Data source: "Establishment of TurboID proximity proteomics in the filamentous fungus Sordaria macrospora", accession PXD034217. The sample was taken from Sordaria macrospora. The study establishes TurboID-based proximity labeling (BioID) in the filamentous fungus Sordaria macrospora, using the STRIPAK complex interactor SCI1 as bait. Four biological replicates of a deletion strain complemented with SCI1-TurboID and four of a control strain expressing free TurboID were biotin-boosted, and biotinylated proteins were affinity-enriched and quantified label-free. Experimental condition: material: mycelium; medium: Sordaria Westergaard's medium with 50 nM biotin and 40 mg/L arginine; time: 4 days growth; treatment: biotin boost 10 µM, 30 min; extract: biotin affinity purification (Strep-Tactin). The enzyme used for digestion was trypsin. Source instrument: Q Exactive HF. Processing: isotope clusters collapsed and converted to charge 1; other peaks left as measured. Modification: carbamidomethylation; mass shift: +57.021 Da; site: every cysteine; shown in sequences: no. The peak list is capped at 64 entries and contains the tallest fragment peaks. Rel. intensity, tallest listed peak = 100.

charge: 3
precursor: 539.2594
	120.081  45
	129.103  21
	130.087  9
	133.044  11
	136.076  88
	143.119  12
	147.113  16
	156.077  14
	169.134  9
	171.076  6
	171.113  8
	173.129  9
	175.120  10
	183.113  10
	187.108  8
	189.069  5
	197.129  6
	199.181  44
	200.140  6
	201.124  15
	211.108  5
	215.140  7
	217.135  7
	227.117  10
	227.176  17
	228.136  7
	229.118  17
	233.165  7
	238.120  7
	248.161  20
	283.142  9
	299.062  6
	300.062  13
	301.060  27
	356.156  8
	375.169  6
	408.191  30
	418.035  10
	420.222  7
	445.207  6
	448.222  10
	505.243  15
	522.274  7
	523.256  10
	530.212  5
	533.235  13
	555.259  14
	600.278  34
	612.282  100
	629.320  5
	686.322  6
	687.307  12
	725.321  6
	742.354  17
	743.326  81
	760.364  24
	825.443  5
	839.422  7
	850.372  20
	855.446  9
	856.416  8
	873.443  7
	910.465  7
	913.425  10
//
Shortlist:
1. QVGPTGYGLMGFCTK | secure
Molecular formula: C71H110N18O21S2
Share of listed intensity explained: 57%
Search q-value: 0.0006
Peak assignments:
* 120.081 = F immonium
* 129.103 = y1-H2O
* 130.087 = y1-NH3
* 133.044 = C(cam) immonium
* 136.076 = Y immonium
* 143.119 = internal GL-CO
* 147.113 = y1
* 171.113 = internal GL
* 189.069 = internal MG
* 200.140 = a2
* 211.108 = b2-NH3
* 228.136 = b2
* 248.161 = y2
* 408.191 = y3
* 522.274 = b6-H2O
* 523.256 = b6-NH3
* 555.259 = y4
* 612.282 = y5
* 686.322 = b7-NH3
* 725.321 = y6-H2O
* 742.354 = b8-H2O
* 743.326 = y6
* 760.364 = b8
* 855.446 = b9-H2O
* 856.416 = y7
* 873.443 = b9
* 913.425 = y8